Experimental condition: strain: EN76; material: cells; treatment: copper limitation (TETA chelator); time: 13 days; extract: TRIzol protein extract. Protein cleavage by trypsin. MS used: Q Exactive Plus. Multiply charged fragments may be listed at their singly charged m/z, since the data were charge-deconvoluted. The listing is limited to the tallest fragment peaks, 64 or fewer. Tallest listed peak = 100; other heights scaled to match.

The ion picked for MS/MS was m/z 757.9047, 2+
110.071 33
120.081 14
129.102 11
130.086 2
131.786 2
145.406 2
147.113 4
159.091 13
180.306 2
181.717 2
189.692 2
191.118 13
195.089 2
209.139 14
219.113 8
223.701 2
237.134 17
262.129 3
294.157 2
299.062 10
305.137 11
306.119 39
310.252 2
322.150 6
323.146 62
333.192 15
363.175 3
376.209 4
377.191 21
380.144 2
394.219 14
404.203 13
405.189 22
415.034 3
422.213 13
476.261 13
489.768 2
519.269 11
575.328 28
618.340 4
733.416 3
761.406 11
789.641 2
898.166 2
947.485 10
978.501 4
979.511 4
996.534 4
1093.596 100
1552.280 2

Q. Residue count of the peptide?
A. 13 residues.

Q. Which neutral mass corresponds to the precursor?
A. It comes to 1513.795 Da, via (m/z − 1.00728) × 2.

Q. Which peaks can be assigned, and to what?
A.
  110.07 Imm-H
  129.10 y1-18
  130.09 y1-17
  147.11 y1
  159.09 Imm-W
  195.09 internal GH
  209.14 internal HV-28
  237.13 internal HV
  294.16 internal GHV
  305.14 b3-18
  306.12 b3-17
  323.15 b3
  333.19 y2
  363.18 internal PGAH
  394.22 a4
  404.20 b4-18
  405.19 b4-17
  422.21 b4
  476.26 internal PGAHL
  489.77 b10-18^2+
  519.27 b5
  575.33 internal PGAHLV
  618.34 y4
  979.51 b10-17
  996.53 b10
  1093.60 y9

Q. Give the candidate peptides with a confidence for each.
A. {"QGHVPGAHLVWWK": "99%"}